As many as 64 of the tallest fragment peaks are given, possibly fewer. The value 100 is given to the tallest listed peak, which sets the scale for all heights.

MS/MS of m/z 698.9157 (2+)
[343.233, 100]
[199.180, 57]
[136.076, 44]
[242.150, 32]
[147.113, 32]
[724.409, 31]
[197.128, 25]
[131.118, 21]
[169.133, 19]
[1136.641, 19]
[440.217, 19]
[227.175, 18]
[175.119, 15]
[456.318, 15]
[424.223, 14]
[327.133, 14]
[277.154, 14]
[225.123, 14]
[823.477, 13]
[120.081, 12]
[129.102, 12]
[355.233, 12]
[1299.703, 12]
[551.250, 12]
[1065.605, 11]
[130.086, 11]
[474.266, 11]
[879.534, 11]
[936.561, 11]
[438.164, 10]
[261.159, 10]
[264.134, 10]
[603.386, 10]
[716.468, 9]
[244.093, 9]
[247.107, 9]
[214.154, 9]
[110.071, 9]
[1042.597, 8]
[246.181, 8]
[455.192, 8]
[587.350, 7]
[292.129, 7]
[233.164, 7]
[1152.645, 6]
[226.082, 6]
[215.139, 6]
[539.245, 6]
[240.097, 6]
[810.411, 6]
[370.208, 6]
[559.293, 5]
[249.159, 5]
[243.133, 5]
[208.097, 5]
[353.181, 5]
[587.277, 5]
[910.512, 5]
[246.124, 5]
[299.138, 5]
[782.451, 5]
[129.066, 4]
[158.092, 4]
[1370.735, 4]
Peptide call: LLQYYLFIPVK (very high, 99%)
Mass error: +0.2 ppm
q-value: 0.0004
Peak assignments: y1 +K 147.113, y2 +V 246.181, y3 +P 343.233, y4 +I 456.318, y5 +F 603.386, y6 +L 716.468, y7 +Y 879.534, y8 +Y 1042.597, b2 +LL 227.175, b3 +Q 355.233, y1-H2O 129.102, y1-NH3 130.086, a2 199.180, int. PV-CO 169.133, int. PV 197.128, int. LQ-CO 214.154, int. LF-CO 233.164, int. LQ 242.150, int. YL-CO 249.159, int. LF 261.159, int. QY-CO 264.134, int. YL 277.154, int. QY 292.129, int. YY-CO 299.138, int. YY 327.133, int. YLF 424.223, int. YYL 440.217, int. QYY 455.192, imm(F) 120.081, imm(Y) 136.076

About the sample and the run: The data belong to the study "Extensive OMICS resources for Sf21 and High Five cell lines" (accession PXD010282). Organisms in this study: Spodoptera frugiperda and Trichoplusia ni. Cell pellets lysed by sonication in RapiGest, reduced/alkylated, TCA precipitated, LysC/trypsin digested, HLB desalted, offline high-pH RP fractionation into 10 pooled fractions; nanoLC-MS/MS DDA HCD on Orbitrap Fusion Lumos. Enzyme used for proteolysis: trypsin. These are deconvoluted peaks, so an ion of higher charge, the precursor included, can appear at its 1+ m/z.